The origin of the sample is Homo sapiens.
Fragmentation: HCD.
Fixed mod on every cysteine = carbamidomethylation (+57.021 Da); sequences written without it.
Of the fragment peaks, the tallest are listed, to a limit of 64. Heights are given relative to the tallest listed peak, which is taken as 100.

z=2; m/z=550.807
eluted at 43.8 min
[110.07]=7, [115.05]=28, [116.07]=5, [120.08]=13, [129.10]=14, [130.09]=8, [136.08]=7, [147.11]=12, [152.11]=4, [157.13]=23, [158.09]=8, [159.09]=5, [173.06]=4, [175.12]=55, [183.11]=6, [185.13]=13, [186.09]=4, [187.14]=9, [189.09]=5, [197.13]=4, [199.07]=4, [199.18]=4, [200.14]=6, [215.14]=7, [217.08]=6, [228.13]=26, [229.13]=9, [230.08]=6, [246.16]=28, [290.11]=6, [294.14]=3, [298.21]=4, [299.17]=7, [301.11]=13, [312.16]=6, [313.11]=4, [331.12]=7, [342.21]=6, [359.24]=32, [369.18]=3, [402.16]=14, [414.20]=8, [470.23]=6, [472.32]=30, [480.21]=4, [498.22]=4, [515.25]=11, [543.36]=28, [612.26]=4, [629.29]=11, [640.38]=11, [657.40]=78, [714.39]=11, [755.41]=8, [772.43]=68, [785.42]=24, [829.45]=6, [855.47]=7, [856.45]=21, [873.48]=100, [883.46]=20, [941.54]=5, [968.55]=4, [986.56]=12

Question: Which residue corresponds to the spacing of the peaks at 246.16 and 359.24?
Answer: The distance between the peaks is 113.08, which fits the residue mass of leucine or isoleucine (L/I), 113.08.

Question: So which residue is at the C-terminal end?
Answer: Arginine [R].

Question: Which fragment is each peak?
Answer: 175.12 -> y1, 246.16 -> y2, 359.24 -> y3, 472.32 -> y4, 543.36 -> y5, 657.40 -> y6, 772.43 -> y7, 873.48 -> y8, 986.56 -> y9, 115.05 -> b1, 228.13 -> b2, 629.29 -> b6, 158.09 -> y1-NH3, 229.13 -> y2-NH3, 342.21 -> y3-NH3, 640.38 -> y6-NH3, 755.41 -> y7-NH3, 856.45 -> y8-NH3, 968.55 -> y9-H2O, 612.26 -> b6-NH3, 200.14 -> a2, 157.13 -> internal AL-CO, 185.13 -> internal AL, 186.09 -> internal NA, 187.14 -> internal LT-CO, 189.09 -> internal TD-CO, 197.13 -> internal LT-H2O, 199.07 -> internal TD-H2O, 215.14 -> internal LT, 217.08 -> internal TD, 230.08 -> internal DN, 298.21 -> internal ALI, 299.17 -> internal NAL, 301.11 -> internal DNA, 313.11 -> internal TDN-H2O, 331.12 -> internal TDN, 402.16 -> internal TDNA, 414.20 -> internal DNAL

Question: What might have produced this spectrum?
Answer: (+43.01)-ALTDNALIAR - 0.99

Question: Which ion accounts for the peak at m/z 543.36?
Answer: The ion y5 accounts for m/z 543.36: the last 5 residues (ALIAR), charge 1+.

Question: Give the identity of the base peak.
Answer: The peak at m/z 873.48 is the ion y8, which here means the last 8 residues (TDNALIAR), charge 1+.

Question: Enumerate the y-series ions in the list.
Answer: y1, y2, y3, y4, y5, y6, y7, y8 and y9.